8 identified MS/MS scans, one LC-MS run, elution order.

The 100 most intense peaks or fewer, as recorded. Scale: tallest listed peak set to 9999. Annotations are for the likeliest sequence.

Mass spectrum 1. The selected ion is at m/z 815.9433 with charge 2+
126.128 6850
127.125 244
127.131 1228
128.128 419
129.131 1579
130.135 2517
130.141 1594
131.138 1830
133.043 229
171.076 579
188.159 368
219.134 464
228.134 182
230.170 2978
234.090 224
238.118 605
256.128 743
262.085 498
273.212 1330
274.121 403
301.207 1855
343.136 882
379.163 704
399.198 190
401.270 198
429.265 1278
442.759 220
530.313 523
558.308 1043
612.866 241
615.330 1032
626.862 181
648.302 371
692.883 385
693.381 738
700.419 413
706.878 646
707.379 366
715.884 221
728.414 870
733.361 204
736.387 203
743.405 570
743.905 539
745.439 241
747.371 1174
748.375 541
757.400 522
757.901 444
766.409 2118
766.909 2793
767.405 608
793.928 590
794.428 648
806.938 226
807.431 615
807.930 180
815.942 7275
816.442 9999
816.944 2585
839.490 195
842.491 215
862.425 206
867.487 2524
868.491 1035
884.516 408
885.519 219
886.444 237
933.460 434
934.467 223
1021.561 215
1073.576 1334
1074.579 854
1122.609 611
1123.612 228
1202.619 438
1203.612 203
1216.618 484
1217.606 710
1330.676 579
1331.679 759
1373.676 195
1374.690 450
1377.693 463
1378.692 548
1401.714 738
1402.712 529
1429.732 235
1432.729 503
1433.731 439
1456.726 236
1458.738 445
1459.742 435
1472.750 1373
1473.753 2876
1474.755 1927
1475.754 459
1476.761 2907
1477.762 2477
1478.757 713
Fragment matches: 126.128: reporter ion, 127.125: reporter ion, 127.131: reporter ion, 128.128: reporter ion, 129.131: reporter ion, 130.135: reporter ion, 130.141: reporter ion, 131.138: reporter ion, 133.043: immonium C(cam), 219.134: y2, 230.170: cleaved tag, 238.118: PGT-18 internal, 256.128: PGT internal, 273.212: a1, 301.207: b1, 379.163: y3, 401.270: a2, 429.265: b2, 442.759: b6(2+), 530.313: a3, 558.308: b3, 615.330: b4, 626.862: b10(2+), 700.419: a5, 706.878: b11(2+), 707.379: b11(2+) isotope, 728.414: b5, 747.371: y7, 748.375: y7 isotope, 757.400: b12(2+), 757.901: b12(2+) isotope, 806.938: p-18(2+), 807.431: p-17(2+), 807.930: p-17(2+) isotope, 815.942: p(2+), 816.442: p(2+) isotope, 816.944: p(2+) 2nd isotope, 867.487: b6-17, 868.491: b6-17 isotope, 884.516: b6, 885.519: b6 isotope, 886.444: y8-17, 1021.561: b8-17, 1073.576: y10, 1074.579: y10 isotope, 1122.609: b9-17, 1123.612: b9-17 isotope, 1202.619: y11, 1203.612: y11 isotope, 1330.676: y12, 1331.679: y12 isotope
Assignment: (tmt)-AQEGLRPGTLC(cam)TV
Confidence: 99%

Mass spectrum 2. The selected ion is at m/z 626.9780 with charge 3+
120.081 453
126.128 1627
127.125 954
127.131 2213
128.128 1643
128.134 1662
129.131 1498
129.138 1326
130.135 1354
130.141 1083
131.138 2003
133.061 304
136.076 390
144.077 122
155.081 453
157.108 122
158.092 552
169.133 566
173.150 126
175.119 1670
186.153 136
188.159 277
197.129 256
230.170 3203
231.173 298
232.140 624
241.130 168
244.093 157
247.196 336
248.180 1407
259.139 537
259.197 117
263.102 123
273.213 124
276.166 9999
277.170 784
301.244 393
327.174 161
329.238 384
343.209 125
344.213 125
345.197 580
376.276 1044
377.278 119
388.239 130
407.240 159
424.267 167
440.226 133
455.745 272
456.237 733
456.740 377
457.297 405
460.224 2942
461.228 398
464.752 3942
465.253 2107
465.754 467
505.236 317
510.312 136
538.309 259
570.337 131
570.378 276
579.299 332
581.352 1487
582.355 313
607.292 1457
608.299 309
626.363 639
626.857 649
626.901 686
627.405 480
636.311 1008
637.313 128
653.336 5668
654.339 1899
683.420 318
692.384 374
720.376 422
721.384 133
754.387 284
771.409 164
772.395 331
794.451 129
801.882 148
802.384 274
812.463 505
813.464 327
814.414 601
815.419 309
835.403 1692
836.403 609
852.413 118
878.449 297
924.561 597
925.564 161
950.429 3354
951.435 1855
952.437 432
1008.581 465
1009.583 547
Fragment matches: 120.081: immonium F, 126.128: reporter ion, 127.125: reporter ion, 127.131: reporter ion, 128.128: reporter ion, 128.134: reporter ion, 129.131: reporter ion, 129.138: reporter ion, 130.135: reporter ion, 130.141: reporter ion, 131.138: reporter ion, 155.081: PG internal, 157.108: y1-18, 158.092: y1-17, 175.119: y1, 230.170: cleaved tag, 231.173: cleaved tag isotope, 259.139: y2-17, 263.102: DF internal, 276.166: y2, 277.170: y2 isotope, 345.197: b1, 424.267: PGLR internal, 455.745: y8-18(2+), 456.237: y8-17(2+), 456.740: y8-17(2+) isotope, 460.224: b2, 461.228: b2 isotope, 464.752: y8(2+), 465.253: y8(2+) isotope, 465.754: y8(2+) 2nd isotope, 505.236: y4, 538.309: PGLRN internal, 579.299: a3, 607.292: b3, 608.299: b3 isotope, 653.336: PGLRND internal, 654.339: PGLRND internal isotope, 692.384: a4, 720.376: b4, 721.384: b4 isotope, 801.882: b12(2+), 802.384: b12(2+) isotope, 814.414: y7-17, 815.419: y7-17 isotope, 835.403: b5, 836.403: b5 isotope, 852.413: b13(2+), 950.429: b6, 951.435: b6 isotope, 952.437: b6 2nd isotope
Assignment: (tmt)-DDFLDDPGLRNDTR picked at isotope +1
Confidence: 99%

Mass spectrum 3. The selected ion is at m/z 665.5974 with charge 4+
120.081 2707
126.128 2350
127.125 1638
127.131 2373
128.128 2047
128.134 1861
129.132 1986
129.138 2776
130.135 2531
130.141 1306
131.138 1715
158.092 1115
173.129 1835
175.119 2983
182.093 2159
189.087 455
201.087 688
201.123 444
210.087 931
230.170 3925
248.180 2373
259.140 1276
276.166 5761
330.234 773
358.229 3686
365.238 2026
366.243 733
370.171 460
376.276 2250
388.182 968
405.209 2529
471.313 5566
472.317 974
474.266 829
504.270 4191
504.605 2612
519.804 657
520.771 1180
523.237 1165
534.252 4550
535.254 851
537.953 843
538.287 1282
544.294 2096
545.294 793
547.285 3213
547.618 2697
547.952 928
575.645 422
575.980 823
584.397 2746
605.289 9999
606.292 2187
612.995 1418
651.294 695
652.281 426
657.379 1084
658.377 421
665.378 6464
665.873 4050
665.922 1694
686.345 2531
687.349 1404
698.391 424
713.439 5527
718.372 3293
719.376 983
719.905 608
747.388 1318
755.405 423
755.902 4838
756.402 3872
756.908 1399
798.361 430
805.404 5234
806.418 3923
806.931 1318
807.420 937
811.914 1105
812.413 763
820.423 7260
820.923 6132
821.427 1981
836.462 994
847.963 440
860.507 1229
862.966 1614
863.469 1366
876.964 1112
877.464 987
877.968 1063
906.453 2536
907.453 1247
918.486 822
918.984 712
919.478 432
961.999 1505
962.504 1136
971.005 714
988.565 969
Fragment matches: 120.081: immonium F, 126.128: reporter ion, 127.125: reporter ion, 127.131: reporter ion, 128.128: reporter ion, 128.134: reporter ion, 129.132: reporter ion, 129.138: reporter ion, 130.135: reporter ion, 130.141: reporter ion, 131.138: reporter ion, 158.092: y1-17, 173.129: SL-28 internal, 175.119: y1, 189.087: TS internal, 201.087: AE internal, 201.123: SL internal, 230.170: cleaved tag, 259.140: y2-17, 276.166: y2, 330.234: a1, 358.229: b1, 388.182: y3-17, 405.209: y3, 471.313: b2, 472.317: b2 isotope, 504.270: b10(3+), 504.605: b10(3+) isotope, 523.237: HRND internal, 534.252: y4, 535.254: y4 isotope, 547.285: b11(3+), 547.618: b11(3+) isotope, 547.952: b11(3+) 2nd isotope, 584.397: b3, 605.289: y5, 606.292: y5 isotope, 698.391: b9(2+), 713.439: b4, 718.372: y6, 719.376: y6 isotope, 747.388: b10-17(2+), 755.902: b10(2+), 756.402: b10(2+) isotope, 756.908: b10(2+) 2nd isotope, 805.404: y7, 811.914: b11-17(2+), 812.413: b11-17(2+) isotope, 820.423: b11(2+), 820.923: b11(2+) isotope, 821.427: b11(2+) 2nd isotope, 860.507: b5, 876.964: b12(2+), 877.464: b12(2+) isotope, 877.968: b12(2+) 2nd isotope, 906.453: y8, 907.453: y8 isotope, 918.486: b13-18(2+), 918.984: b13-18(2+) isotope, 919.478: b13-18(2+) 2nd isotope, 961.999: b14-18(2+), 962.504: b14-18(2+) isotope, 971.005: b14(2+), 988.565: b6
Assignment: (tmt)-QLIEFQHRNDELTSLAEETR picked at isotope +1
Confidence: 99%

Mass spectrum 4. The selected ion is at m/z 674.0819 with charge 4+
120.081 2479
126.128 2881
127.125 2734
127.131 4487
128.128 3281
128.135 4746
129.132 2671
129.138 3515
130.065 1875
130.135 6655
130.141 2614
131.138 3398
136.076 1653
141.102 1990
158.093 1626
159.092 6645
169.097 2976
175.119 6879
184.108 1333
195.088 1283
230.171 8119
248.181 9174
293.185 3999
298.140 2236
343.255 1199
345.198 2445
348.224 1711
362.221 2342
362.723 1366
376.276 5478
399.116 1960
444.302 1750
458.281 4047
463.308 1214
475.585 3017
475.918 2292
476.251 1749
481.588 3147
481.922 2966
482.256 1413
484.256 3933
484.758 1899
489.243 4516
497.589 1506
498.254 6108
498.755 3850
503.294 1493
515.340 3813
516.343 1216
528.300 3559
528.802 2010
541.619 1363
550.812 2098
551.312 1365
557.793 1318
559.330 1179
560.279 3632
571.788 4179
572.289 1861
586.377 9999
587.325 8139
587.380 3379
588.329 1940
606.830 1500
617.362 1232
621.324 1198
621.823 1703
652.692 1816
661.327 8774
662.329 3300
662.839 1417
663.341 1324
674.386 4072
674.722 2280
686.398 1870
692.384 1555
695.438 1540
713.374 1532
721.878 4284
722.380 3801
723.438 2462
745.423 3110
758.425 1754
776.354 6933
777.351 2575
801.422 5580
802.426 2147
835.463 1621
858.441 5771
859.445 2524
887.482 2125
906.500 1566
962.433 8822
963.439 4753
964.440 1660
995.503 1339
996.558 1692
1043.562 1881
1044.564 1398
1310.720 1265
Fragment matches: 120.081: immonium F, 126.128: reporter ion, 127.125: reporter ion, 127.131: reporter ion, 128.128: reporter ion, 128.135: reporter ion, 129.132: reporter ion, 129.138: reporter ion, 130.135: reporter ion, 130.141: reporter ion, 131.138: reporter ion, 158.093: y1-17, 159.092: immonium W, 175.119: y1, 230.171: cleaved tag, 345.198: b1, 458.281: b2, 489.243: y4, 498.254: b7(2+), 498.755: b7(2+) isotope, 559.330: a3, 560.279: y5, 571.788: b8(2+), 572.289: b8(2+) isotope, 587.325: b3, 588.329: b3 isotope, 621.324: b9(2+), 621.823: b9(2+) isotope, 661.327: y6, 662.329: y6 isotope, 662.839: b10-18(2+), 663.341: b10-18(2+) isotope, 686.398: b4, 776.354: y7, 777.351: y7 isotope, 801.422: b5, 802.426: b5 isotope, 858.441: b6, 859.445: b6 isotope, 962.433: y8, 963.439: y8 isotope, 964.440: y8 2nd isotope, 995.503: b7
Assignment: (tmt)-DLEVDGHFVTM(ox)QIWDTAGQER picked at isotope +1
Confidence: 90%

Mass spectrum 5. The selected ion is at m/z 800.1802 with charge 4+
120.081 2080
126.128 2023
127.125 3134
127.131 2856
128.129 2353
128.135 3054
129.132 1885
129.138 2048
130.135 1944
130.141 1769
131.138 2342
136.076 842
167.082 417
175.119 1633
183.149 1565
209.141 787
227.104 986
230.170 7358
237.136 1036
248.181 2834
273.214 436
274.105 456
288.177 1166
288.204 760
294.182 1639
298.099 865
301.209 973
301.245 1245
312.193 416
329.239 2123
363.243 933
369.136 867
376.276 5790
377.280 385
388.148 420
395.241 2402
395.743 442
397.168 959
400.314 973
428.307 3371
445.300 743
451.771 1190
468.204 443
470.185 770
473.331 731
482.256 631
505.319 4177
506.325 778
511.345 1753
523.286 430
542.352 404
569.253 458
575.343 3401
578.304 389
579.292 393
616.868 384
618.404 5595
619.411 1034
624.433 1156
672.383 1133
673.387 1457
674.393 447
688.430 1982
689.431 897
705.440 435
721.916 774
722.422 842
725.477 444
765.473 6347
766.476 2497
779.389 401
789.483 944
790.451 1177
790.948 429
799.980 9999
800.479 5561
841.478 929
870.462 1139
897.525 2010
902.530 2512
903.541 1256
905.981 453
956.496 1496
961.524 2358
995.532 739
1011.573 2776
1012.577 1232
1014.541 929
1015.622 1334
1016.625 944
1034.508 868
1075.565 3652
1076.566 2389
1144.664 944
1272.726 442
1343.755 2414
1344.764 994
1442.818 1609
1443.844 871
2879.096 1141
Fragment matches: 120.081: immonium F, 126.128: reporter ion, 127.125: reporter ion, 127.131: reporter ion, 128.129: reporter ion, 128.135: reporter ion, 129.132: reporter ion, 129.138: reporter ion, 130.135: reporter ion, 130.141: reporter ion, 131.138: reporter ion, 209.141: HV-28 internal, 230.170: cleaved tag, 237.136: HV internal, 274.105: TGD internal, 294.182: PLT-18 internal, 298.099: C(cam)H internal, 301.245: a1, 312.193: PLT internal, 329.239: b1, 369.136: AC(cam)H internal, 376.276: y1, 377.280: y1 isotope, 388.148: TGDN internal, 397.168: C(cam)HV internal, 400.314: a2, 428.307: b2, 451.771: y5(2+), 468.204: AC(cam)HV internal, 470.185: TAC(cam)H internal, 505.319: y2, 506.325: y2 isotope, 511.345: b3-64, 575.343: b3, 618.404: y3, 619.411: y3 isotope, 624.433: b4-64, 672.383: y9(2+), 688.430: b4, 689.431: b4 isotope, 721.916: y10(2+), 722.422: y10(2+) isotope, 725.477: b5-64, 765.473: y4, 766.476: y4 isotope, 789.483: b5, 790.451: y11(2+), 790.948: y11(2+) isotope, 870.462: y12(2+), 897.525: b7-64, 902.530: y5, 903.541: y5 isotope, 905.981: y13(2+), 956.496: y14(2+), 961.524: b7, 1011.573: b8-64, 1012.577: b8-64 isotope, 1015.622: y6, 1016.625: y6 isotope, 1075.565: b8, 1076.566: b8 isotope, 1144.664: y7, 1272.726: y8, 1343.755: y9, 1344.764: y9 isotope, 1442.818: y10
Assignment: (tmt)-VVM(ox)ITGDNPLTAC(cam)HVAQELHFIEK(tmt) picked at isotope +1
Confidence: 99%

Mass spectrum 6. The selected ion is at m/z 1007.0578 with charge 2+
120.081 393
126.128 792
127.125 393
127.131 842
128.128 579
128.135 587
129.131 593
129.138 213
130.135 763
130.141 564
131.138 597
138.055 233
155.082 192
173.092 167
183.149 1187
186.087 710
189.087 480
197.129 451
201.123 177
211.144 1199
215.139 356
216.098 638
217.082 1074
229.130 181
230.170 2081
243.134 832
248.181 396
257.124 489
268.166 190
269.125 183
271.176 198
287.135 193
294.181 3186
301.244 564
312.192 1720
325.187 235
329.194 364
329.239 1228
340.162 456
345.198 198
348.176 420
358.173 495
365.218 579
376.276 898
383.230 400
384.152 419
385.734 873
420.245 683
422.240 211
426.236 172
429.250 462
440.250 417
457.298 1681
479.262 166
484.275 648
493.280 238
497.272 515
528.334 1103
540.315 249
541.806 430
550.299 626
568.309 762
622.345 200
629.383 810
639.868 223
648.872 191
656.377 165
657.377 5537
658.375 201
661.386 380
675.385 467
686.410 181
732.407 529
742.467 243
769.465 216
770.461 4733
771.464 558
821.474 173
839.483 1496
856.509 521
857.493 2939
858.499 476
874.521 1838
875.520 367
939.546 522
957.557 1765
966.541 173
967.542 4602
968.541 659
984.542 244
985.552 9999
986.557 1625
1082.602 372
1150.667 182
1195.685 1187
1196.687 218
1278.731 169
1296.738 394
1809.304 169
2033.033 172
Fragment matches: 126.128: reporter ion, 127.125: reporter ion, 127.131: reporter ion, 128.128: reporter ion, 128.135: reporter ion, 129.131: reporter ion, 129.138: reporter ion, 130.135: reporter ion, 130.141: reporter ion, 131.138: reporter ion, 155.082: TA-18 internal, 173.092: TA internal, 183.149: PL-28 internal, 186.087: AGG internal, 189.087: SE-28 internal, 197.129: LT-18 internal, 201.123: LS internal, 211.144: PL internal, 215.139: LT internal, 216.098: SQ internal, 217.082: SE internal, 230.170: cleaved tag, 243.134: y2-18, 257.124: AGGA internal, 287.135: TAGG internal, 294.181: PLT-18 internal, 301.244: a1, 312.192: PLT internal, 329.239: b1, 348.176: y3, 383.230: PLTA internal, 426.236: LSQP internal, 440.250: QPLT internal, 457.298: b2, 497.272: PLTAGG internal, 528.334: b3, 629.383: a4, 657.377: b4, 658.375: b4 isotope, 742.467: a5, 770.461: b5, 771.464: b5 isotope, 839.483: b6-18, 857.493: b6, 858.499: b6 isotope, 957.557: a7, 967.542: b7-18, 968.541: b7-18 isotope, 985.552: b7, 986.557: b7 isotope, 1082.602: b8, 1195.685: b9, 1196.687: b9 isotope, 1278.731: b10-18, 1296.738: b10
Assignment: (tmt)-VQAELSQPLTAGGAISEL
Confidence: 99%

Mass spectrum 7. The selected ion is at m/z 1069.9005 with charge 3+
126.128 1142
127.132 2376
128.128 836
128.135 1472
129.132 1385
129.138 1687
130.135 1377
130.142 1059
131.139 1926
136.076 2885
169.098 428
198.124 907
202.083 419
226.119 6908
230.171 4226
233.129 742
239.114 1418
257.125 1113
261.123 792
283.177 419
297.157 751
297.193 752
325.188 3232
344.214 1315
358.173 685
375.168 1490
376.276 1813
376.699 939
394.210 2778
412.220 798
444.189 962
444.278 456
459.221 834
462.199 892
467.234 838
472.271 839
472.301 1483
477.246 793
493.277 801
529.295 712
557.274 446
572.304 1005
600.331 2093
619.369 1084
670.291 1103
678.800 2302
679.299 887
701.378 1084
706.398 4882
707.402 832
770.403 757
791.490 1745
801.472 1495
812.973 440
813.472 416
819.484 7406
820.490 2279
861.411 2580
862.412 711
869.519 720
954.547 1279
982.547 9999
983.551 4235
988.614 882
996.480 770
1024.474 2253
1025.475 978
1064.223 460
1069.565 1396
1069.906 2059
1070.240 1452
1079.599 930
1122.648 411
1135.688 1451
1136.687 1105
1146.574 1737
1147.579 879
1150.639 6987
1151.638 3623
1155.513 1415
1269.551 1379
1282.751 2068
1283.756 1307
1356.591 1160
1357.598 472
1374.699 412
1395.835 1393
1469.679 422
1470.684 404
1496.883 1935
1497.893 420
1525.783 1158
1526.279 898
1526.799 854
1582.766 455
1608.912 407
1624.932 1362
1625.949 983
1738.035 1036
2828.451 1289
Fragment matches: 126.128: reporter ion, 127.132: reporter ion, 128.128: reporter ion, 128.135: reporter ion, 129.132: reporter ion, 129.138: reporter ion, 130.135: reporter ion, 130.142: reporter ion, 131.139: reporter ion, 136.076: immonium Y, 230.171: cleaved tag, 257.125: QGA internal, 344.214: b1, 358.173: QGAT internal, 376.276: y1, 472.271: b2, 529.295: b3, 600.331: b4, 701.378: b5, 812.973: y11(2+), 813.472: y11(2+) isotope, 861.411: b6, 862.412: b6 isotope, 869.519: y12(2+), 988.614: y6, 996.480: a7, 1024.474: b7, 1025.475: b7 isotope, 1069.565: p(3+), 1069.906: p(3+) isotope, 1070.240: p(3+) 2nd isotope, 1135.688: y7, 1136.687: y7 isotope, 1155.513: b8, 1269.551: b9, 1282.751: y8, 1283.756: y8 isotope, 1356.591: b10, 1357.598: b10 isotope, 1395.835: y9, 1469.679: b11, 1470.684: b11 isotope, 1496.883: y10, 1497.893: y10 isotope, 1582.766: b12, 1624.932: y11, 1625.949: y11 isotope, 1738.035: y12
Assignment: (tmt)-NQGATC(cam)YMNSLLQTLFFTNQLRK(tmt) picked at isotope +1
Confidence: 99%

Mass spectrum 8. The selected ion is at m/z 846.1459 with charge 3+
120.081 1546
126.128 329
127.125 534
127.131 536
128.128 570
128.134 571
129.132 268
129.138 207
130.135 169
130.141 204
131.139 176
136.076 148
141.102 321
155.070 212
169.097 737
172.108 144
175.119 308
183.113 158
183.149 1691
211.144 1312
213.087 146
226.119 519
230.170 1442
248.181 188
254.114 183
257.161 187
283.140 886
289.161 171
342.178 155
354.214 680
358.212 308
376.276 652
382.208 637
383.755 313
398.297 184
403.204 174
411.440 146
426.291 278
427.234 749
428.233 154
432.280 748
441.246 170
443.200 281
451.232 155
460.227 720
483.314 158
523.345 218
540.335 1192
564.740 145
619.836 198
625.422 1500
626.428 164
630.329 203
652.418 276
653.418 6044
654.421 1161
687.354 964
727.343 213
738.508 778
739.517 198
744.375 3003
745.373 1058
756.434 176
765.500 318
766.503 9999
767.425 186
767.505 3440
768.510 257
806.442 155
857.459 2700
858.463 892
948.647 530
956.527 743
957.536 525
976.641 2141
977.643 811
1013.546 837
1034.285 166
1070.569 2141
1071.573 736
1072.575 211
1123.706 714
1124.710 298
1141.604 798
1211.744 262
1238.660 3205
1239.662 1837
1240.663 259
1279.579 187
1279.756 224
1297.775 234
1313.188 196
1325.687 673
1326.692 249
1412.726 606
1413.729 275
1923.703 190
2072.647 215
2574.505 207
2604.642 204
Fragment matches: 120.081: immonium F, 126.128: reporter ion, 127.125: reporter ion, 127.131: reporter ion, 128.128: reporter ion, 128.134: reporter ion, 129.132: reporter ion, 129.138: reporter ion, 130.135: reporter ion, 130.141: reporter ion, 131.139: reporter ion, 141.102: PA-28 internal, 169.097: PA internal, 175.119: y1, 183.149: LP-28 internal, 211.144: LP internal, 226.119: PAG internal, 230.170: cleaved tag, 283.140: PAGG internal, 289.161: y3, 358.212: PLF internal, 382.208: PAGGV internal, 398.297: a2, 403.204: y5, 426.291: b2, 443.200: y6-17, 460.227: y6, 483.314: b3, 540.335: b4, 619.836: y16(2+), 625.422: a5, 626.428: a5 isotope, 630.329: y8, 653.418: b5, 654.421: b5 isotope, 687.354: y9, 727.343: y10-17, 738.508: a6, 739.517: a6 isotope, 744.375: y10, 745.373: y10 isotope, 766.503: b6, 767.505: b6 isotope, 768.510: b6 2nd isotope, 857.459: y11, 858.463: y11 isotope, 948.647: a8, 956.527: y12, 957.536: y12 isotope, 976.641: b8, 977.643: b8 isotope, 1013.546: y13, 1070.569: y14, 1071.573: y14 isotope, 1072.575: y14 2nd isotope, 1123.706: b9, 1124.710: b9 isotope, 1141.604: y15, 1238.660: y16, 1239.662: y16 isotope, 1240.663: y16 2nd isotope, 1279.756: b11-18, 1297.775: b11, 1325.687: y17, 1326.692: y17 isotope, 1412.726: y18, 1413.729: y18 isotope
Assignment: (tmt)-PVGGLLPLFSSPAGGVLGGGLGGGGGR picked at isotope +1
Confidence: 99%

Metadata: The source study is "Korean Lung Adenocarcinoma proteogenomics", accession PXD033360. This sample is of Homo sapiens origin. Recorded for this sample: material: lung tissue; clinical group: never-smoker lung adenocarcinoma without EGFR or ALK alteration; extract: tryptic peptides, high-pH reversed-phase fraction, global proteome; fraction: 8. The digesting enzyme was trypsin. Acquired on Q Exactive with HCD.